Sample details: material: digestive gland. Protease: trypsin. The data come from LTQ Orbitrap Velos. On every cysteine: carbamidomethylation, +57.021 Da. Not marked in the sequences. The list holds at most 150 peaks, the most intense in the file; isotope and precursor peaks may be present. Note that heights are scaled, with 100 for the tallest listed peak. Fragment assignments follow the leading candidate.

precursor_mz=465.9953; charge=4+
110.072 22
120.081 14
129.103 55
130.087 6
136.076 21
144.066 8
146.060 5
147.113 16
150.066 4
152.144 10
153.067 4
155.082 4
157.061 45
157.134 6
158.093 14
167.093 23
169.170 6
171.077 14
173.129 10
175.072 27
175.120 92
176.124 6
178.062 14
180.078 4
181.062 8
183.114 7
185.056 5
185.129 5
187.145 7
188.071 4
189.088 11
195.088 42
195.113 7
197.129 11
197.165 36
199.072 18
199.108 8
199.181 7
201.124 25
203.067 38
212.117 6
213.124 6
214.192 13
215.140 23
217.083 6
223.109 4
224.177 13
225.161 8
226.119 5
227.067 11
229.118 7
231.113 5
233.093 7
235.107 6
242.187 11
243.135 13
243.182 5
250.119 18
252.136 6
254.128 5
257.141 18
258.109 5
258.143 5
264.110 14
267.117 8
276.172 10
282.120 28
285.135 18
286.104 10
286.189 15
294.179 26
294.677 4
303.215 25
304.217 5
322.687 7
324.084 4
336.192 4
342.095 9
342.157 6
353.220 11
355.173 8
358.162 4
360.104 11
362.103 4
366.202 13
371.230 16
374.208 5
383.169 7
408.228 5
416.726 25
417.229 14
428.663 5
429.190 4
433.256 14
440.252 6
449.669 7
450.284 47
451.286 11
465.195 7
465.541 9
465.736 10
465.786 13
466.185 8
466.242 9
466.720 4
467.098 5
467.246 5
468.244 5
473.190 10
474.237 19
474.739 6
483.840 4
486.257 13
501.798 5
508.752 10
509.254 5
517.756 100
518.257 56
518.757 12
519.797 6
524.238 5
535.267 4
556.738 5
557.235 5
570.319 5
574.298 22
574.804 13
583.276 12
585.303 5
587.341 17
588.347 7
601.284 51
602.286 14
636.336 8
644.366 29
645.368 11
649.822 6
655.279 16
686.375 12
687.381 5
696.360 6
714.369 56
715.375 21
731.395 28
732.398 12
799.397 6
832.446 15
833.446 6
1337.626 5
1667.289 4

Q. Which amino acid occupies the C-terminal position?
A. Residue: arginine (R).

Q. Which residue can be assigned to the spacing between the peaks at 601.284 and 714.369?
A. Spacing 113.085 -> leucine or isoleucine (L/I), residue mass 113.084.

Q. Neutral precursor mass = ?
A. A neutral mass of 1859.952 Da follows from (m/z − 1.00728) × 4.

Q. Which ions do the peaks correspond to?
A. y1 +R at 175.120, y2 +K at 303.215, y3 +F at 450.284, y4 +H at 587.341, y4^2+ at 294.179, y5 +G at 644.366, y5^2+ at 322.687, y6 +S at 731.395, y6^2+ at 366.202, y7 +T at 832.446, y7^2+ at 416.726, y8^2+ +D at 474.237, y9^2+ +S at 517.756, y10^2+ +I at 574.298, b2 +KL at 242.187, b3 +E at 371.230, b4 +D at 486.257, b5 +D at 601.284, b6 +I at 714.369, y1-NH3 at 158.093, y2-NH3 at 286.189, y3-NH3 at 433.256, y4-NH3 at 570.319, y9-H2O^2+ at 508.752, b2-H2O at 224.177, b2-NH3 at 225.161, b3-H2O at 353.220, b5-H2O at 583.276, b6-H2O at 696.360, a2 at 214.192, a6 at 686.375, internal-GH-CO at 167.093, internal-TS-H2O at 171.077, internal-IS-CO at 173.129, internal-SD-CO at 175.072, internal-IS-H2O at 183.114, internal-SD-H2O at 185.056, internal-TS at 189.088, internal-GH at 195.088, internal-DT-H2O at 199.072, internal-IS at 201.124, internal-SD at 203.067, internal-LE-CO at 215.140, internal-DT at 217.083, internal-DI at 229.118, internal-LE at 243.135, internal-HF-CO at 257.141, internal-SGH-H2O at 264.110, internal-FK at 276.172, internal-SGH at 282.120, internal-HF at 285.135, internal-EDD-H2O at 342.095, internal-GHF at 342.157, internal-LED at 358.162, internal-EDD at 360.104, internal-TSGH at 383.169, internal-SGHF at 429.190, internal-LEDD at 473.190, H immonium at 110.072, F immonium at 120.081, y1 isotope at 176.124, internal-HF-CO isotope at 258.143, y2 isotope at 304.217, y7^2+ isotope at 417.229, y3 isotope at 451.286, y8^2+ isotope at 474.739, y9-H2O^2+ isotope at 509.254, y9^2+ isotope at 518.257, y9^2+ 2nd isotope at 518.757, y10^2+ isotope at 574.804, y4 isotope at 588.347, b5 isotope at 602.286, y5 isotope at 645.368, a6 isotope at 687.381, b6 isotope at 715.375, y6 isotope at 732.398, y7 isotope at 833.446

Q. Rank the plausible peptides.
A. KLEDDIISDTSGHFKR, probability 99%